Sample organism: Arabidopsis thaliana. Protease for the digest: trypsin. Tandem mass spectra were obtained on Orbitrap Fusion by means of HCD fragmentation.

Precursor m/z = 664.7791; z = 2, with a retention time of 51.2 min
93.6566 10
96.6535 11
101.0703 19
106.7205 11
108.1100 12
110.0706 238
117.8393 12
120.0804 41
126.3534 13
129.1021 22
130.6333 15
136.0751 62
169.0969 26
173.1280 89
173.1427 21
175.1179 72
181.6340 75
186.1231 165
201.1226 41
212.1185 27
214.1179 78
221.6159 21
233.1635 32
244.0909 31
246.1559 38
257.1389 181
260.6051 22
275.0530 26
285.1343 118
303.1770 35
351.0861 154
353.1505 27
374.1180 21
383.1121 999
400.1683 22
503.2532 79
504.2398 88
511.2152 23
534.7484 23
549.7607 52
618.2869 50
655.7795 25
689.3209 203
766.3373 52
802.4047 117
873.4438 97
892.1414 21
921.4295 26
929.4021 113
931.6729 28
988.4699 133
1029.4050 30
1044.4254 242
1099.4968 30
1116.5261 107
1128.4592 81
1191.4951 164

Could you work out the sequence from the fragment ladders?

The precursor ion at m/z 664.7791 carries charge 2+, so its neutral mass is 1327.544 Da.

y series, C-terminal residue first, counted from water plus a proton (19.018):
y1 175.1179: +156.1001 = R
y2 246.1559: +71.0380 = A
y4 504.2398: +258.0839 = a mass that would fit E + E
y6 766.3373: +262.0975 = a gap that could be D + F, or M + M
y7 929.4021: +163.0648 = Y
y8 1044.4254: +115.0233 = D
y9 1191.4951: +147.0697 = F
MH+ exceeds the last y ion by 137.06, corresponding to H

Sequence with mass gaps: HFDY(262.0975 Da)(258.0839 Da)AR.

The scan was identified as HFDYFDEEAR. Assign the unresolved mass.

Gap 262.0975 -> FD (262.095)
Gap 258.0839 -> EE (258.085)
Total: 1327.547 Da calculated, 1327.544 Da from the precursor.

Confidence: 0.99
Labelled peaks:
110.07 imm H
120.08 imm F
136.08 imm Y
175.12 y1
246.16 y2
257.14 a2
285.13 b2
374.12 int DEE
504.24 y4
655.78 parent-H2O^2+
766.34 y6
929.40 y7
1044.43 y8
1191.50 y9
Another precursor seems to contribute: NVQDAIADAEQR, charge 2, m/z 665.32; its peaks: b2 214.12, y2 303.18, y4 503.25, y5 618.29, y6 689.32, y7 802.40, y8 873.44, y9 988.47, y10 1116.53